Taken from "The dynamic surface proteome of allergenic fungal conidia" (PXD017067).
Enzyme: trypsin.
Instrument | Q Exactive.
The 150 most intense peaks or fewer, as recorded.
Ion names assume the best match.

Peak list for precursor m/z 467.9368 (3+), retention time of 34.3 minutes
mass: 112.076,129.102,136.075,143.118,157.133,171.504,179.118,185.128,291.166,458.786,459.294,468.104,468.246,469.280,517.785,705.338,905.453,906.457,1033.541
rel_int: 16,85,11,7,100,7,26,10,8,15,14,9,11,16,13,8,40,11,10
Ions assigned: y3 (291.166), y7 (705.338), y9 (905.453), y10 (1033.541), b2 (185.128), y1-H2O (129.102), a2 (157.133), y9 isotope (906.457)
Assignment: AIAIKSIADEVGSK
Match confidence: fairly high
Elemental formula: C61H108N16O21
Share of listed intensity explained: 65%
Backbone bonds with an ion: 5 of 13
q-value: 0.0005
From protein: Probable beta-glucosidase btgE (btgE, Q4WC60)
Termini: one end was not made by the enzyme
Order taken from the database: A1-I2, A3-I4, S6-I7, A8-V11, G12-K14